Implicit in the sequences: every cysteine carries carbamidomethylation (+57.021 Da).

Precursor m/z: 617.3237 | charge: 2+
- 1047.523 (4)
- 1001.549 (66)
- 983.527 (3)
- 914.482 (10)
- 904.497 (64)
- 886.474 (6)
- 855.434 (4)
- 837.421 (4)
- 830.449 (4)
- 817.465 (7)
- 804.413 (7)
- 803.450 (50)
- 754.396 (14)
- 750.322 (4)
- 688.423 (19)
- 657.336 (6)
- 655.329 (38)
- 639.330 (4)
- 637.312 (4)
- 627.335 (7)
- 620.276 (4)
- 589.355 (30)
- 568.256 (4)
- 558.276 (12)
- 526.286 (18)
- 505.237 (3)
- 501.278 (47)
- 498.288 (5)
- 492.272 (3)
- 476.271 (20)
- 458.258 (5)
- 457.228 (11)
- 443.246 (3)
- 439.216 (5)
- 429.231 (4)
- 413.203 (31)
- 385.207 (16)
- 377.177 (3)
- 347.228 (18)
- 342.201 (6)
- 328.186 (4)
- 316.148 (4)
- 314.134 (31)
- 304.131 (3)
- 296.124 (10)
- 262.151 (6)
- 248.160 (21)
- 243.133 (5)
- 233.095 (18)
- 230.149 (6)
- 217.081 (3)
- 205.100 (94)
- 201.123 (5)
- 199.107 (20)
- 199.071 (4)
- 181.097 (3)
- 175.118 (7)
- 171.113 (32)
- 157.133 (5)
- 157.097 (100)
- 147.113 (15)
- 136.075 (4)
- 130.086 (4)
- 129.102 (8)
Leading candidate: TMPTDVLEVTK
Estimated confidence: very strong, 99%
Precursor mass error: +0.5 ppm; Explained intensity: 73%; Bonds covered: 9 of 10; From protein: Eukaryotic initiation factor 4A-II (EIF4A2, Q14240); Protein's organism: Homo sapiens; Order not shown by the fragments: T1-M2
Identified fragments:
147.113  y1
248.160  y2
347.228  y3
476.271  y4
589.355  y5
688.423  y6
803.450  y7
904.497  y8
1001.549  y9
501.278  y9^2
233.095  b2
129.102  y1-H2O
130.086  y1-NH3
230.149  y2-H2O
458.258  y4-H2O
492.272  y9-H2O^2
205.100  a2
171.113  internal PT-CO
181.097  internal PT-H2O
199.071  internal TD-H2O
199.107  internal PT
201.123  internal VT
217.081  internal TD
243.133  internal LE
296.124  internal PTD-H2O
314.134  internal PTD
316.148  internal TDV
328.186  internal DVL
342.201  internal VLE
413.203  internal PTDV
429.231  internal TDVL
443.246  internal LEVT
457.228  internal DVLE
526.286  internal PTDVL
655.329  internal PTDVLE

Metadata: The origin of the sample is Homo sapiens. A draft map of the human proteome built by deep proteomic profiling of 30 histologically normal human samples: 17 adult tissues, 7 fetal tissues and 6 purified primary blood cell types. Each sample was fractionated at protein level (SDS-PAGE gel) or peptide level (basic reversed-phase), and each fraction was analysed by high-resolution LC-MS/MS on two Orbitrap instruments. Sample details: clinical group: histologically normal; time: adult; material: B cells; extract: basic reversed-phase peptide fractionation; method: basic reversed-phase fractionation, LTQ Orbitrap Elite; fraction: 07. MS2 fragmentation method: HCD.